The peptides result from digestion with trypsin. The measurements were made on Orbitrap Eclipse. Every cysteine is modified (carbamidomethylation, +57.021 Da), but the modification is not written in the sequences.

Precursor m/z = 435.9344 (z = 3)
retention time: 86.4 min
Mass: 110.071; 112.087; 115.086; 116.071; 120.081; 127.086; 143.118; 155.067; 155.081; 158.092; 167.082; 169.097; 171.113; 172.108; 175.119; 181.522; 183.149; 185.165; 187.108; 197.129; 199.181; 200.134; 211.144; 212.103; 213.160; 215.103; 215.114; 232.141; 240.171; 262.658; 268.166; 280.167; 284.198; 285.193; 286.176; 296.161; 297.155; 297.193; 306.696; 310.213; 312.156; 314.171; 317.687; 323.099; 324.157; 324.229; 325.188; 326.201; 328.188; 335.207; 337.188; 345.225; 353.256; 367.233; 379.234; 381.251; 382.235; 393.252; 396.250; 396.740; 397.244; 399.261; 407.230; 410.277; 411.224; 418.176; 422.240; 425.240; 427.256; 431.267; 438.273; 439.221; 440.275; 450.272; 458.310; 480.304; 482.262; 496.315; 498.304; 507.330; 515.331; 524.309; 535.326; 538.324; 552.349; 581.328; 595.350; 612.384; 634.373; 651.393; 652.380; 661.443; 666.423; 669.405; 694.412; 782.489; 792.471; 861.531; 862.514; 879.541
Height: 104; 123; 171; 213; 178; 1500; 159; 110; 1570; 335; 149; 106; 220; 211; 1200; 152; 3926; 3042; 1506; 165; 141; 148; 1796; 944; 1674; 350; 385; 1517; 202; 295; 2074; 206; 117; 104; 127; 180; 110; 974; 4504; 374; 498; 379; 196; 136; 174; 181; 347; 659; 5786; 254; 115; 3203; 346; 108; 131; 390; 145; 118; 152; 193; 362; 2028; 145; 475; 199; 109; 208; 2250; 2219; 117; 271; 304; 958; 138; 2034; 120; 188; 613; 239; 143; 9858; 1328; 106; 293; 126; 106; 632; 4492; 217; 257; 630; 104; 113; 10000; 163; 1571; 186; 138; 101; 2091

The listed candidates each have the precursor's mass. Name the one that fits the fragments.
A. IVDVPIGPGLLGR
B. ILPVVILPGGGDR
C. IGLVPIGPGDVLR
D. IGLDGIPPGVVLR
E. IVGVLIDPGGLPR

A: IVDVPIGPGLLGR. Matched b and y ion counts: 17 for A, 2 for B, 4 for C, 3 for D and 2 for E.

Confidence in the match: near certain
Annotation:
m/z 669.405: y7
m/z 515.331: y5
m/z 328.188: b3
m/z 306.696: y6++
m/z 612.384: y6
m/z 183.149: int(PI-CO)
m/z 345.225: y3
m/z 185.165: a2
m/z 425.240: int(DVPI)
m/z 427.256: b4
m/z 879.541: y9
m/z 268.166: int(PIG)
m/z 458.310: y4
m/z 399.261: a4
m/z 211.144: int(PI)
m/z 213.160: b2
m/z 782.489: y8
m/z 155.081: int(GP)
m/z 232.141: y2
m/z 187.108: int(VD-CO)
m/z 127.086: int(GP-CO)
m/z 524.309: b5
m/z 175.119: y1
m/z 440.275: y9++
m/z 212.103: int(GPG)
m/z 652.380: y7-NH3
m/z 496.315: a5
m/z 312.156: int(DVP)
m/z 381.251: int(PGLL)
m/z 215.114: y2-NH3
m/z 314.171: int(VDV)
m/z 310.213: int(VPI)
m/z 215.103: int(VD)
m/z 325.188: int(IGPG)
m/z 158.092: y1-NH3
m/z 438.273: int(PGLLG)
m/z 335.207: y7++
m/z 498.304: y5-NH3
m/z 171.113: int(IG)
m/z 422.240: int(PIGPG)
m/z 411.224: int(VDVP)
m/z 197.129: int(VP)
m/z 694.412: b7
m/z 143.118: int(IG-CO)
m/z 112.087: imm R-NH3
m/z 284.198: int(GLL)
m/z 666.423: a7
m/z 367.233: int(VPIG)
m/z 535.326: int(PIGPGL)
m/z 862.514: y9-NH3